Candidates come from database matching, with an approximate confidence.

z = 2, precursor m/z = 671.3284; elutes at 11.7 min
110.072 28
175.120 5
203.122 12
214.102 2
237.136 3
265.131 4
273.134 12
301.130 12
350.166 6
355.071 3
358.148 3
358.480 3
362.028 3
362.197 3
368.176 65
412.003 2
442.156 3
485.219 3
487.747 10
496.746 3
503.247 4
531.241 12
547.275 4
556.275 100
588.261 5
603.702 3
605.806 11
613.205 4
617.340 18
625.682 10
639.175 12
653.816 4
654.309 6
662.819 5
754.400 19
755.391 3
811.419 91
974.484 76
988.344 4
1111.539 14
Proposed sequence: MVHYGHSNQLR
Chance of being right: 99%
Modifications: none
Molecular formula: C57H88N20O16S
Monoisotopic mass: 1340.6408 Da
Protein: Ethanolamine-phosphate cytidylyltransferase (PCYT2, Q99447)
Organism: Homo sapiens
Observed mass: 1340.642 Da
Labelled peaks: 175.120 y1; 617.340 y5; 754.400 y6; 811.419 y7; 974.484 y8; 487.747 y8++; 1111.539 y9; 556.275 y9++; 605.806 y10++; 368.176 b3; 531.241 b4; 588.261 b5; 547.275 y9-H2O++; 350.166 b3-H2O; 203.122 a2; 503.247 a4; 662.819 prec-NH3++; 237.136 int VH; 273.134 int HY-CO; 301.130 int HY; 110.072 H immonium

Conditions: Material from Homo sapiens was analysed. The spectra were recorded with HCD fragmentation.